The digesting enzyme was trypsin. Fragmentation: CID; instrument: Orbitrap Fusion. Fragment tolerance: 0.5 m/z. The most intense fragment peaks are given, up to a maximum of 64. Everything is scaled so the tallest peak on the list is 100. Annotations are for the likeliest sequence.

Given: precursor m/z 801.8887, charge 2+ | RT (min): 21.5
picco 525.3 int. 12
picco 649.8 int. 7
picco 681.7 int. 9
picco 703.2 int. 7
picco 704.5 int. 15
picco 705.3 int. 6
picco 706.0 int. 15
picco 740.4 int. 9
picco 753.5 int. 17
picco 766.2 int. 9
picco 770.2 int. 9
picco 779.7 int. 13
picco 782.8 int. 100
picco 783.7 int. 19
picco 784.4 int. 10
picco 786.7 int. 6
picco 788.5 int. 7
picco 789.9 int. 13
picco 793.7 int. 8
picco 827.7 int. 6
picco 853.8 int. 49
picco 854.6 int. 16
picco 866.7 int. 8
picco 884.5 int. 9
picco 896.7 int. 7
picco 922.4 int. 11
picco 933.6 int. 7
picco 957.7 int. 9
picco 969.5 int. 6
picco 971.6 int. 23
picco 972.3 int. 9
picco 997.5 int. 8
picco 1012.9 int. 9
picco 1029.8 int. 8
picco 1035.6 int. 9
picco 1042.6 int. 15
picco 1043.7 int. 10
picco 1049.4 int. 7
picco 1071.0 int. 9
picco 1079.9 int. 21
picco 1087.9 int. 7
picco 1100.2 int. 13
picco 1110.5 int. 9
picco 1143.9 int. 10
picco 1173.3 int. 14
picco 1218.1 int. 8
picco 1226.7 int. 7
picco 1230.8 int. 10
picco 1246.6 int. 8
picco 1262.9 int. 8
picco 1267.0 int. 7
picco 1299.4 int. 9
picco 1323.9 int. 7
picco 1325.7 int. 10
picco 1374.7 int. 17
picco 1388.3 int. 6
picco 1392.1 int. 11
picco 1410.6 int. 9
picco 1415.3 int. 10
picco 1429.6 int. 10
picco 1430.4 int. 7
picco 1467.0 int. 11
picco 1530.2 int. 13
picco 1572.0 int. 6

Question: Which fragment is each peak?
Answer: 525.3 y5 | 740.4 y7 | 884.5 y9 | 971.6 y10 | 1042.6 y11 | 1230.8 y13 | 1374.7 y15 | 788.5 b9-H2O | 1043.7 y11 isotope

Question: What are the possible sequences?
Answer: VEGSSTASSGSQLAEGK[Label:13C(6)15N(2)] (0.99)

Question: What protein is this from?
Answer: Constitutive coactivator of PPAR-gamma-like protein 1 (FAM120A, Q6A0A9), residues 501 to 517.